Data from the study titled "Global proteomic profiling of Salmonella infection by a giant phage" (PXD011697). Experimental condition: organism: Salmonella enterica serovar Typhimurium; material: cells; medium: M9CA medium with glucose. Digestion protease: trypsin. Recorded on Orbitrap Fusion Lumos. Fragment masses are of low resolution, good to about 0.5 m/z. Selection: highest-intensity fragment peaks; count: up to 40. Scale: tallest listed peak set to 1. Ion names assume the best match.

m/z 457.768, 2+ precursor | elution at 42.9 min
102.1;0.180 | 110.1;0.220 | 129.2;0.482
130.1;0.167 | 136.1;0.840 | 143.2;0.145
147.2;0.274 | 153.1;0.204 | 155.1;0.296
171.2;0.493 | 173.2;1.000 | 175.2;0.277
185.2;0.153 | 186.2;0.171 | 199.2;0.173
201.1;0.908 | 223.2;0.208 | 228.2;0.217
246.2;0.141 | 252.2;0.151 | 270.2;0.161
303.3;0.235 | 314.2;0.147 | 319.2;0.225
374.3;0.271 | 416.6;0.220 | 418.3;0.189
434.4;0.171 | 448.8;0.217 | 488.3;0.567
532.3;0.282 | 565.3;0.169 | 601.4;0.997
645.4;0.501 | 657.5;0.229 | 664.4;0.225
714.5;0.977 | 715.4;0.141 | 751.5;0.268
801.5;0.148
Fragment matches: 173.2 (a2), 601.4 (y6), 714.5 (y7), 201.1 (b2), 488.3 (y5), 129.2 (y1-18), 147.2 (y1), 374.3 (y4), 751.5 (b8-17), 303.3 (y3), 448.8 (precursor-18^2), 228.2 (y2-18), 314.2 (b3), 246.2 (y2), 715.4 (y7 13C)
Interpretation: AEILNAGVK (confidence 0.99)
Modified residues: none
Bond coverage: 7 of 8
Neutral mass: 913.521 Da